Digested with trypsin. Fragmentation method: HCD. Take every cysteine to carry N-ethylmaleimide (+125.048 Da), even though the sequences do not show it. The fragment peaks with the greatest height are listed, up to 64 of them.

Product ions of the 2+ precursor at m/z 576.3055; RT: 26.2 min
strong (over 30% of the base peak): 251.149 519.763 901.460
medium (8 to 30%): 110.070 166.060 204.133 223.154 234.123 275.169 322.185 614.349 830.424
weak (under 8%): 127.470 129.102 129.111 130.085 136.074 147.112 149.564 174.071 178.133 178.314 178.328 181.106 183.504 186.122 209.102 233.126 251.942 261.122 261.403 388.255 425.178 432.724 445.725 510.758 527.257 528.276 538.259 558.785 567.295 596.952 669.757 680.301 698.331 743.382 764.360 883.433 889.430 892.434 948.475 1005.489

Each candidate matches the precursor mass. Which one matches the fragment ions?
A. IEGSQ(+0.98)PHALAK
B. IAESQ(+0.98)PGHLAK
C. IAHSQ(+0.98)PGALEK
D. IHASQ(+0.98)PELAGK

The answer is D, IHASQ(+0.98)PELAGK.

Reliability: 0.99
Peak identities:
- immonium H, 110.070
- y1-H2O+, 129.102
- y1-NH3+, 130.085
- y1+, 147.112
- HA-CO internal, 181.106
- y2-H2O+, 186.122
- y2+, 204.133
- HA internal, 209.102
- a2+, 223.154
- b2+, 251.149
- b5-NH3++, 261.122
- y3+, 275.169
- b3+, 322.185
- y4+, 388.255
- HASQ(+0.98) internal, 425.178
- y10-H2O++, 510.758
- y10++, 519.763
- b5+, 538.259
- precursor-H2O++, 567.295
- y6+, 614.349
- y7+, 743.382
- b7+, 764.360
- y8+, 830.424
- y9+, 901.460
- b9+, 948.475
- b10+, 1005.489